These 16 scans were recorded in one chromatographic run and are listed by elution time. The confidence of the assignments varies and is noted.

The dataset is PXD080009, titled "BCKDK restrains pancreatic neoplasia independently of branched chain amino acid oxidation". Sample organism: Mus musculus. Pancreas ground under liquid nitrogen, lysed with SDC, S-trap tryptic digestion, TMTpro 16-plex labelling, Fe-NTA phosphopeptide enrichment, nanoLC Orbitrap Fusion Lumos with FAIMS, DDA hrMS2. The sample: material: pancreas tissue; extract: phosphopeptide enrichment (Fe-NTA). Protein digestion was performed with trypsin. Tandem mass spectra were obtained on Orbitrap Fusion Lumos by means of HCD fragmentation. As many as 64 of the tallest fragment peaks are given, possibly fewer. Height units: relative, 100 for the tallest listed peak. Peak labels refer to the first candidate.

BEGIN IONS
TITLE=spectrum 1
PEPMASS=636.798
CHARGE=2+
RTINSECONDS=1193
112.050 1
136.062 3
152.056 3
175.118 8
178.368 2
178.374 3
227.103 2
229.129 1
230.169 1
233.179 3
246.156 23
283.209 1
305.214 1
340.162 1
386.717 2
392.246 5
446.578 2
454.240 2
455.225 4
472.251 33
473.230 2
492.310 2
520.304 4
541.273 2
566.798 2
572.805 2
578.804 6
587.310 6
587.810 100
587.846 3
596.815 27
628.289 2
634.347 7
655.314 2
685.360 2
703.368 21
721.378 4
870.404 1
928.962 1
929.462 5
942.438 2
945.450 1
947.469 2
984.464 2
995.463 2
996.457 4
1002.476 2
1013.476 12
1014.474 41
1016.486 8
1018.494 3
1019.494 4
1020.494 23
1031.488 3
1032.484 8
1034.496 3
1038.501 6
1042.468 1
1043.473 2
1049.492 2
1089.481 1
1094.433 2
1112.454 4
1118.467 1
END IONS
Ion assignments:
175.118: y1
246.156: y2
472.251: y4
392.246: b1
634.347: b4
229.129: y2-NH3
454.240: y4-H2O
455.225: y4-NH3
541.273: y5-H3PO4
703.368: b5-H3PO4
929.462: b7-H3PO4
587.810: parent-H3PO4++
628.289: parent-NH3++
227.103: PE internal
305.214: tag ion
Putative peptide: (tmtpro)-SNGAS(ph)PEAR, 0.85 / another sequence or form, 0.15
Modifications: a TMTpro tag on the N-terminus and phosphorylation on S5
Calculated monoisotopic mass: 1271.5832 Da
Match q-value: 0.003

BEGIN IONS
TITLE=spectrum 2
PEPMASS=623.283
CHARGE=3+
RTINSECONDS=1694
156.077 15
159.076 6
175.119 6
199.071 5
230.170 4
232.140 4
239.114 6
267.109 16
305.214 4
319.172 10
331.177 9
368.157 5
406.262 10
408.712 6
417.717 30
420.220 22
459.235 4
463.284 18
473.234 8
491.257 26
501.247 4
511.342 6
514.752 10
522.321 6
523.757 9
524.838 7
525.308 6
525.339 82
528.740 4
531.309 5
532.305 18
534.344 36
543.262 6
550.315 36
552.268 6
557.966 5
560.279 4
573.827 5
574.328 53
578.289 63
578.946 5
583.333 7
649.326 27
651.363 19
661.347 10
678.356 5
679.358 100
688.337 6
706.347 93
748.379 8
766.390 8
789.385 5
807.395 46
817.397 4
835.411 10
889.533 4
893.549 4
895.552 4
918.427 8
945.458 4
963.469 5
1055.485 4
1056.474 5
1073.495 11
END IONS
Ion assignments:
175.119: y1
232.140: y2
319.172: y3
420.220: y4
491.257: y5
578.289: y6
649.326: y7
706.347: y8
807.395: y9
406.262: b1
463.284: b2
550.315: b3
679.358: b4
766.390: b5
560.279: y6-H2O
688.337: y8-H2O
789.385: y9-H2O
918.427: y10-NH3
532.305: b3-H2O
661.347: b4-H2O
748.379: b5-H2O
835.411: b6-H3PO4
963.469: b7-H3PO4
522.321: a3
651.363: a4
159.076: TG internal
305.214: tag ion
Putative peptide: (tmtpro)-TGSESS(ph)QTGASATSGR, 0.95
Modifications: a TMTpro tag on the N-terminus and phosphorylation on S6
Calculated monoisotopic mass: 1866.8281 Da
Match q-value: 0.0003

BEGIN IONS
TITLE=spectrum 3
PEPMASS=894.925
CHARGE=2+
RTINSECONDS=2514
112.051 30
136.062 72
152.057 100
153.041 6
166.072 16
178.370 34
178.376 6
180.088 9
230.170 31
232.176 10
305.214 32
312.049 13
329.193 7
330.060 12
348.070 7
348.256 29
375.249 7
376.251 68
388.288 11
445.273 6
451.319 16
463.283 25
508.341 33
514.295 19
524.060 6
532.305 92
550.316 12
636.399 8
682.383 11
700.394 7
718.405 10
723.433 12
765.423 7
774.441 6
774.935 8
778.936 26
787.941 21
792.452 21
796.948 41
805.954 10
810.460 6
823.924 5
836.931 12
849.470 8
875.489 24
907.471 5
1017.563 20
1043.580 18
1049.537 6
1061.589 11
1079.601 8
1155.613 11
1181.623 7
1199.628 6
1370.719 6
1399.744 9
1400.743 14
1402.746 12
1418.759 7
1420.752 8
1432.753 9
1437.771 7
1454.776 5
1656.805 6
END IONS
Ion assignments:
451.319: y1
508.341: y2
636.399: y3
723.433: y4
376.251: b1
463.283: b2
792.452: y5-H3PO4
1061.589: y8-H3PO4
445.273: b2-H2O
532.305: b3-H3PO4
700.394: b5-H3PO4
348.256: a1
305.214: tag ion
Putative peptide: (tmtpro)-ASS(ph)PATS(ph)SQGK(tmtpro), 0.45 / (tmtpro)-ASS(ph)PAT(ph)SSQGK(tmtpro), 0.30 / (tmtpro)-ASSPAT(ph)S(ph)SQGK(tmtpro), 0.20
These differ only in where the modification sits.

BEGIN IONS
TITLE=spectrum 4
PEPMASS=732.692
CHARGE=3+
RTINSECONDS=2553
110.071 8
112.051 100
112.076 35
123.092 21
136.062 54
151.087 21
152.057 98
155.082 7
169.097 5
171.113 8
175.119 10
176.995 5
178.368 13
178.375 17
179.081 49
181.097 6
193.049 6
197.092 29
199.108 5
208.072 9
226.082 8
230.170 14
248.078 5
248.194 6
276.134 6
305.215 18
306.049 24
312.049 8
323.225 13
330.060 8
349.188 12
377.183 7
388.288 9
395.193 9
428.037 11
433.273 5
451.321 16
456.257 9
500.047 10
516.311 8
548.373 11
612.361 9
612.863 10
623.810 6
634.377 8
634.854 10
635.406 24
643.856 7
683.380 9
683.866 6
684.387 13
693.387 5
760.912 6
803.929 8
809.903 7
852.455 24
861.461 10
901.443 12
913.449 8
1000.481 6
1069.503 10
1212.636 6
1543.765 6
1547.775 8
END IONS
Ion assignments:
451.321: y1
635.406: y3
623.810: y9++
901.443: y15++
197.092: b2
395.193: b4
803.929: y14-H3PO4++
852.455: y15-H3PO4++
179.081: b2-H2O
276.134: b3-H2O
377.183: b4-H2O
112.076: a1
169.097: a2
305.215: tag ion
Putative peptide: (ac)-PGPTPSGTNVGSSGRS(ph)PSK(tmtpro), 0.65 / (ac)-PGPTPSGTNVGS(ph)SGRSPSK(tmtpro), 0.10 / (ac)-PGPTPSGTNVGSS(ph)GRSPSK(tmtpro), 0.10 / another sequence or form, 0.15
These differ only in where the modification sits.

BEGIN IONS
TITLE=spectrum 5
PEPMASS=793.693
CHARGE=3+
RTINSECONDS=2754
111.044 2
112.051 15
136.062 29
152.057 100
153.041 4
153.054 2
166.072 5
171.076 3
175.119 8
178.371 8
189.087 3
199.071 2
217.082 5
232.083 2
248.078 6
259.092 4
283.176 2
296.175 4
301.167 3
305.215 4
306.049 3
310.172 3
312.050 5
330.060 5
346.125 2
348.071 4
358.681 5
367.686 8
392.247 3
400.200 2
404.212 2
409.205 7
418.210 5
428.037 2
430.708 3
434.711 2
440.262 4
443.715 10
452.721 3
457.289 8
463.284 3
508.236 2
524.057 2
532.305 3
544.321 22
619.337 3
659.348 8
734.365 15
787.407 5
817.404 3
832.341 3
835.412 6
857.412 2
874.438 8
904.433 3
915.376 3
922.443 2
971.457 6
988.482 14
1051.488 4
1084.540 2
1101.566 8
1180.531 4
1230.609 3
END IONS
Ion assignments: no ion series assigned
Putative peptide: no reliable match

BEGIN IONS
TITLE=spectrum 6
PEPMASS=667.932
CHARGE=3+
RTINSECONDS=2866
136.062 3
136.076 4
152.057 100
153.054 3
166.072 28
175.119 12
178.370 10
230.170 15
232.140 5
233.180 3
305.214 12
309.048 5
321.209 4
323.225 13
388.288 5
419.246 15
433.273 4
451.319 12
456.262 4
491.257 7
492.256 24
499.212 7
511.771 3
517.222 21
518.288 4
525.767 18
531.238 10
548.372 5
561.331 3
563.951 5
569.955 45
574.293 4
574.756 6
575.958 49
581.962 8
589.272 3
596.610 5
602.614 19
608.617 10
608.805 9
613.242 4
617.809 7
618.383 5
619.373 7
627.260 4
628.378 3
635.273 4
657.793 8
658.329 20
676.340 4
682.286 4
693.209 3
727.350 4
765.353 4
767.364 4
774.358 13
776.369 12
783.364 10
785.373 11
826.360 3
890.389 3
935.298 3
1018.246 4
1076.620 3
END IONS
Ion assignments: no ion series assigned
Putative peptide: no confident match

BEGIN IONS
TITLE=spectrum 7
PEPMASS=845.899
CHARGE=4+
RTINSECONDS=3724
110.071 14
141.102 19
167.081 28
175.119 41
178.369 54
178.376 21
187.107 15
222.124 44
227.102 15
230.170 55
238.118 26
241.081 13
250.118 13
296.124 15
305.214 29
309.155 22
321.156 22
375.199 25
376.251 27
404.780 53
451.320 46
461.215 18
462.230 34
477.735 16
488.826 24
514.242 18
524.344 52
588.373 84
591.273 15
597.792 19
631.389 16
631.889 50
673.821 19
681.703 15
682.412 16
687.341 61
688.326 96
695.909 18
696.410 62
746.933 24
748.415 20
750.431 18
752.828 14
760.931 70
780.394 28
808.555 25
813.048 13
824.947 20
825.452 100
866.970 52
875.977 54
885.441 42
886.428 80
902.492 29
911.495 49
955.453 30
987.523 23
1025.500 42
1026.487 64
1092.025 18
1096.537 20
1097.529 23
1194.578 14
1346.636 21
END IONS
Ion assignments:
175.119: y1
375.199: y3
462.230: y4
687.341: y6
885.441: y8
376.251: b1
808.555: b2
404.780: b2++
488.826: b4++
524.344: b5++
588.373: b6++
631.889: b7++
696.410: b8++
760.931: b9++
825.452: b10++
875.977: b11++
911.495: b12++
477.735: y9-H3PO4++
1025.500: y10-H3PO4
1096.537: y11-H3PO4
866.970: b11-H2O++
902.492: b12-H2O++
305.214: tag ion
Putative peptide: (tmtpro)-AK(tmtpro)PAAQSEEETATS(ph)PAAS(ph)PTPQSAER, 0.85 / (tmtpro)-AK(tmtpro)PAAQSEEETAT(ph)SPAAS(ph)PTPQSAER, 0.10 / (tmtpro)-AK(tmtpro)PAAQSEEET(ph)ATSPAAS(ph)PTPQSAER, 0.05
These differ only in where the modification sits.
Modifications: a TMTpro tag on the N-terminus, a TMTpro tag on K2, phosphorylation on S14 and phosphorylation on S18
Calculated monoisotopic mass: 3379.5831 Da

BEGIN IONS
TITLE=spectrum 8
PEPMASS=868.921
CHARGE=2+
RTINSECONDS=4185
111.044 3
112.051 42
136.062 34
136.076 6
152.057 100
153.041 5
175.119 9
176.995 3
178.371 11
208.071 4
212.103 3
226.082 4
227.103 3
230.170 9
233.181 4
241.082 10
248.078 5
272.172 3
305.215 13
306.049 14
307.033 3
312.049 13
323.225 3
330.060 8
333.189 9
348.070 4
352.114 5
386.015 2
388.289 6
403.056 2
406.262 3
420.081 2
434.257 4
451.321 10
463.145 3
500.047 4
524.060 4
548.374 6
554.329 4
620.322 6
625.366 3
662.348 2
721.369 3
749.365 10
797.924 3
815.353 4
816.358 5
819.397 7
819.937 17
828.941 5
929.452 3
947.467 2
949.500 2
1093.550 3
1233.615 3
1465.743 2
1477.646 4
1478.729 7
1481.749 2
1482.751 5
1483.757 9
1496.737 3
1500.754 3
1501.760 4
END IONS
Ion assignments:
175.119: y1
333.189: y3
662.348: y6
949.500: y9
1093.550: y11
406.262: b1
1233.615: y13-H3PO4
819.937: parent-H3PO4++
305.215: tag ion
Putative peptide: (tmtpro)-TAS(ph)GSSVTSLEGTR, 0.80 / (tmtpro)-TASGS(ph)SVTSLEGTR, 0.05
These differ only in where the modification sits.

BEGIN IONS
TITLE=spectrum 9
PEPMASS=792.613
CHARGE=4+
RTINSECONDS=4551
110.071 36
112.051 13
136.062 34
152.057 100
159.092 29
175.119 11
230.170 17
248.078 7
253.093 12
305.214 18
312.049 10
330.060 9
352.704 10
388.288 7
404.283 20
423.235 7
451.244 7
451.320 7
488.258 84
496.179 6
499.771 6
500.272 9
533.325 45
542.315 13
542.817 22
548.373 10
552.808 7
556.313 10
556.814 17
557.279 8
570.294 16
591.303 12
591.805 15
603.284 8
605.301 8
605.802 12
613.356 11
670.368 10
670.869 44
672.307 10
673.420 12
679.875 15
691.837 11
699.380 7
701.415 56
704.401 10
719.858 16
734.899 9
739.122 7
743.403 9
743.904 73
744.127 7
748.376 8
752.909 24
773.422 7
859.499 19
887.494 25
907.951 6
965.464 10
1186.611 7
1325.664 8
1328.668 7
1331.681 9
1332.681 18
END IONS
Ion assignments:
175.119: y1
488.258: y6
603.284: y7
404.283: b1
533.325: b2
701.415: b4
887.494: b5
570.294: b7++
691.837: b9++
672.307: y8-H3PO4
552.808: y9-H3PO4++
673.420: a4
859.499: a5
496.179: HDQD internal
699.380: VK(tmtpro)S(ph) internal
110.071: H immonium
159.092: W immonium
305.214: tag ion
Putative peptide: (tmtpro)-VEPAWHDQDETS(ph)SVK(tmtpro)S(ph)DGAGGAR, 0.40 / (tmtpro)-VEPAWHDQDETSS(ph)VK(tmtpro)S(ph)DGAGGAR, 0.30 / (tmtpro)-VEPAWHDQDET(ph)SSVK(tmtpro)S(ph)DGAGGAR, 0.25
These differ only in where the modification sits.

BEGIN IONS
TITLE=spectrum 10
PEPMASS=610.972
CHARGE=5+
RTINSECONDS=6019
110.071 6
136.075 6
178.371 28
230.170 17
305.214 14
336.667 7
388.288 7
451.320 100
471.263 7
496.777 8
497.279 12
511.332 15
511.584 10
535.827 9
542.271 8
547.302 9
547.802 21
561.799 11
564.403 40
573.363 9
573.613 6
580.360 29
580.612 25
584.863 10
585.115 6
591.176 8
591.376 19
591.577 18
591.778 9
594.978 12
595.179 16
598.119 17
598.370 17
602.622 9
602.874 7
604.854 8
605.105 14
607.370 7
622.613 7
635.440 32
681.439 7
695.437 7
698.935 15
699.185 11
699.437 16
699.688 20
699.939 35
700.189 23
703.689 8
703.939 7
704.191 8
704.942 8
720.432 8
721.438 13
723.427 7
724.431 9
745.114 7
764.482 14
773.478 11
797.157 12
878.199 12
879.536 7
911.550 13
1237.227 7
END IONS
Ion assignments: no ion series assigned
Putative peptide: unknown

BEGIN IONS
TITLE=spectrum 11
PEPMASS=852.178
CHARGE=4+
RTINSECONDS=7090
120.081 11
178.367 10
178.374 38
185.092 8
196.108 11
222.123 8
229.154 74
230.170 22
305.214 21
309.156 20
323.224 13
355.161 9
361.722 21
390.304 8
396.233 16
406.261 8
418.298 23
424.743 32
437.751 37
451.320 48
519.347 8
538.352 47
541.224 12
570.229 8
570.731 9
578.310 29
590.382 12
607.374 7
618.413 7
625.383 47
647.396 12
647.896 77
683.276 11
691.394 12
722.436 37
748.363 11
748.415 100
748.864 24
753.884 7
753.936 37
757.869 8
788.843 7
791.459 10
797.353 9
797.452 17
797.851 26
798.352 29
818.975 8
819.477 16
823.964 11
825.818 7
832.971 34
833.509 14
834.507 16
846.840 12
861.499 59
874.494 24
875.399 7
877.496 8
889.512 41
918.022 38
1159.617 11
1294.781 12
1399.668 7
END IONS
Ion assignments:
451.320: y1
538.352: y2
625.383: y3
722.436: y4
361.722: y4++
418.298: b1
519.347: b2
618.413: b3
590.382: b5++
1294.781: b6
647.896: b6++
753.936: b8++
797.452: b9++
832.971: b10++
889.512: b11++
918.022: b12++
607.374: y3-H2O
791.459: y5-H3PO4
396.233: y5-H3PO4++
823.964: b10-H2O++
1159.617: b17-H3PO4++
390.304: a1
185.092: PS internal
305.214: tag ion
Putative peptide: (tmtpro)-ITVEK(tmtpro)DPDSALGIS(ph)DGETS(ph)PSSK(tmtpro), 0.50 / (tmtpro)-ITVEK(tmtpro)DPDSALGISDGET(ph)S(ph)PSSK(tmtpro), 0.50
These differ only in where the modification sits.

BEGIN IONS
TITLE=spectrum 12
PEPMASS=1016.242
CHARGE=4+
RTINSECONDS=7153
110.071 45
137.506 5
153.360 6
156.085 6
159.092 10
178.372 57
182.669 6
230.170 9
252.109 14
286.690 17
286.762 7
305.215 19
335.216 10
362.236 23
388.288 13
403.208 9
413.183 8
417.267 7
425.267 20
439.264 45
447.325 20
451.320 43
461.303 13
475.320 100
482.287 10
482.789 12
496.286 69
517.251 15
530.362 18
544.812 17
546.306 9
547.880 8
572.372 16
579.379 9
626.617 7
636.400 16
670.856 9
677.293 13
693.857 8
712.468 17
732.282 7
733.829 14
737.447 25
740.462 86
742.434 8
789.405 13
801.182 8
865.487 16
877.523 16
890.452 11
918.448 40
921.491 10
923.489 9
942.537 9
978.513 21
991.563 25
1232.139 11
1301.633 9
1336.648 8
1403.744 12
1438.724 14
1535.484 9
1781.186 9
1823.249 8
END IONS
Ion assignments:
451.320: y1
579.379: y2
636.400: y3
737.447: y4
362.236: b1
475.320: b2
572.372: b3
740.462: b5
877.523: b6
439.264: b6++
991.563: b7
496.286: b7++
544.812: b8++
1403.744: b10
921.491: y6-H3PO4
978.513: y7-H3PO4
546.306: y8-H3PO4++
693.857: b10-NH3++
447.325: a2
712.468: a5
252.109: HN internal
403.208: PPAH internal
413.183: PWE internal
517.251: PPAHN internal
530.362: PK(tmtpro) internal
942.537: PWEPK(tmtpro) internal
110.071: H immonium
159.092: W immonium
305.215: tag ion
Putative peptide: (tmtpro)-GLPPAHNPWEPK(tmtpro)PDWAC(cam)SGS(ph)LGS(ph)DTGQK(tmtpro), 0.50 / (tmtpro)-GLPPAHNPWEPK(tmtpro)PDWAC(cam)S(ph)GSLGS(ph)DTGQK(tmtpro), 0.50
These differ only in where the modification sits.

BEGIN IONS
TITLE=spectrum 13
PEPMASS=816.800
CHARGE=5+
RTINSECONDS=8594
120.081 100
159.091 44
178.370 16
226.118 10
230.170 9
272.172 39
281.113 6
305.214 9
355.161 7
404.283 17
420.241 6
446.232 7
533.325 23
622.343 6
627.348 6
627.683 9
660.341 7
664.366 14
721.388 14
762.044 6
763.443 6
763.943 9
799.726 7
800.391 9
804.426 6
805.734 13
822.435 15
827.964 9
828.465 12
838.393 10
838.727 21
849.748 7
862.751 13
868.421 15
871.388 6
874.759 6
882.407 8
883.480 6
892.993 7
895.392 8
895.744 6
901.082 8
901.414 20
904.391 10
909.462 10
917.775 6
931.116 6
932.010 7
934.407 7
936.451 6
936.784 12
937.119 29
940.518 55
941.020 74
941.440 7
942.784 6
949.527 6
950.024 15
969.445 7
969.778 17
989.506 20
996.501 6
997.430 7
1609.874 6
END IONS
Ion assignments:
272.172: y2
404.283: b1
533.325: b2
664.366: b3
721.388: b4
822.435: b5
909.462: b6
996.501: b7
892.993: y13-H3PO4++
804.426: b5-H2O
355.161: PQE internal
159.091: W immonium
305.214: tag ion
Putative peptide: (tmtpro)-VEMGTSSQNDVDM(ox)SWIPQETLNQINK(tmtpro)AS(ph)PR, 0.85 / another sequence or form, 0.15
Modifications: a TMTpro tag on the N-terminus, oxidation on M13, a TMTpro tag on K26 and phosphorylation on S28
Calculated monoisotopic mass: 4078.9626 Da

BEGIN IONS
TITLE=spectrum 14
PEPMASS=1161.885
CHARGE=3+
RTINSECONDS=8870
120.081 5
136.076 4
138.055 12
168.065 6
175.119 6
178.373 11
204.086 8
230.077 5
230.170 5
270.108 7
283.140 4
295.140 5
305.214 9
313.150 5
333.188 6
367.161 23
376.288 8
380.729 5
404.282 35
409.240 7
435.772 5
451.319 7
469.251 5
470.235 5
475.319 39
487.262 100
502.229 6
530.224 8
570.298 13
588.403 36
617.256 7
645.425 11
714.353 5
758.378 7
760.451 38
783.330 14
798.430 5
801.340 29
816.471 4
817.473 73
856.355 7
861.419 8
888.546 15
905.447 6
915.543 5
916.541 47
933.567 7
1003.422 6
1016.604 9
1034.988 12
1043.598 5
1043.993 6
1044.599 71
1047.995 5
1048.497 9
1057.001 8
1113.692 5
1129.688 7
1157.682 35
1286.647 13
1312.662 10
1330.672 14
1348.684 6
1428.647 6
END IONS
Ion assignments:
175.119: y1
333.188: y3
487.262: y5
856.355: y8
1003.422: y9
1428.647: y14
404.282: b1
475.319: b2
588.403: b3
645.425: b4
760.451: b5
817.473: b6
916.541: b7
1044.599: b8
1157.682: b9
469.251: y5-H2O
470.235: y5-NH3
570.298: y6-H3PO4
758.378: y8-H3PO4
905.447: y9-H3PO4
1330.672: y14-H3PO4
376.288: a1
888.546: a7
1016.604: a8
1129.688: a9
230.077: GDG internal
270.108: PGD internal
313.150: PGGT internal
367.161: PPGD internal
530.224: PPGDY internal
617.256: PPGDYS internal
120.081: F immonium
136.076: Y immonium
305.214: tag ion
Putative peptide: (tmtpro)-VALGDGVQLPPGDYSTT(ph)PGGTLFSTT(ph)PGGTR, 0.45 / (tmtpro)-VALGDGVQLPPGDY(ph)STTPGGTLFSTT(ph)PGGTR, 0.20 / (tmtpro)-VALGDGVQLPPGDYS(ph)TTPGGTLFSTT(ph)PGGTR, 0.20 / (tmtpro)-VALGDGVQLPPGDYST(ph)TPGGTLFSTT(ph)PGGTR, 0.10
These differ only in where the modification sits.

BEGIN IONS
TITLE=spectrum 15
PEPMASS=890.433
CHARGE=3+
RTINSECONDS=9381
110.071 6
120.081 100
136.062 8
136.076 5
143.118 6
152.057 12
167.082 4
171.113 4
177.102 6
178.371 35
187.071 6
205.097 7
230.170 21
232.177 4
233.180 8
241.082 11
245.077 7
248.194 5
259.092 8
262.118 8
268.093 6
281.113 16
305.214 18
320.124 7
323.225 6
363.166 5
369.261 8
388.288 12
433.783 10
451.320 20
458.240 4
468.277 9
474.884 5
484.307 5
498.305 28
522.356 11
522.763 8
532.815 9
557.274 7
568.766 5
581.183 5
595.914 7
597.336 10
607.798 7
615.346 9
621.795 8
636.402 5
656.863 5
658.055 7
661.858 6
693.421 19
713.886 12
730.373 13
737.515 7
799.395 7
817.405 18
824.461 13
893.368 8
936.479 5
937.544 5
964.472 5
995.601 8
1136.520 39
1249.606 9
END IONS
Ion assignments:
451.320: y1
522.356: y2
636.402: y3
693.421: y4
824.461: y5
937.544: y6
468.277: b1
615.346: b2
730.373: b3
817.405: b4
964.472: b5
1136.520: b7
1249.606: b8
661.858: y11-H3PO4++
597.336: b2-H2O
799.395: b4-H2O
936.479: a5
177.102: FG-CO internal
205.097: FG internal
320.124: FGD internal
120.081: F immonium
136.076: Y immonium
305.214: tag ion
Putative peptide: (tmtpro)-YFDSFGDLSS(ph)ASAIMGNAK(tmtpro), 0.45 / (tmtpro)-YFDSFGDLSSAS(ph)AIMGNAK(tmtpro), 0.25 / (tmtpro)-YFDSFGDLS(ph)SASAIMGNAK(tmtpro), 0.25
These differ only in where the modification sits.

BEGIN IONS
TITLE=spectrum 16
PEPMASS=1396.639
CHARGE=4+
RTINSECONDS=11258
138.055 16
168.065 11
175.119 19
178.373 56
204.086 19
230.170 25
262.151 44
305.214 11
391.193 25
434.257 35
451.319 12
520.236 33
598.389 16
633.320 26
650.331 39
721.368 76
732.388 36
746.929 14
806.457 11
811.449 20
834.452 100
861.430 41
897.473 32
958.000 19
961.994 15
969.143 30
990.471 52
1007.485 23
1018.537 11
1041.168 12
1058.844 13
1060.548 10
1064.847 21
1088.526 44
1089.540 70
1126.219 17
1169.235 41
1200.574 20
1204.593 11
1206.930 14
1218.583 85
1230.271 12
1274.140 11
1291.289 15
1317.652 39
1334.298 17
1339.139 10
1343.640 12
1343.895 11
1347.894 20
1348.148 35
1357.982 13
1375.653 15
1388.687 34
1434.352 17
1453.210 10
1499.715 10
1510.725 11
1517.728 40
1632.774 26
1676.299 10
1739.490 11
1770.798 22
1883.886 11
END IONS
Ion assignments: no ion series assigned
Putative peptide: no peptide assigned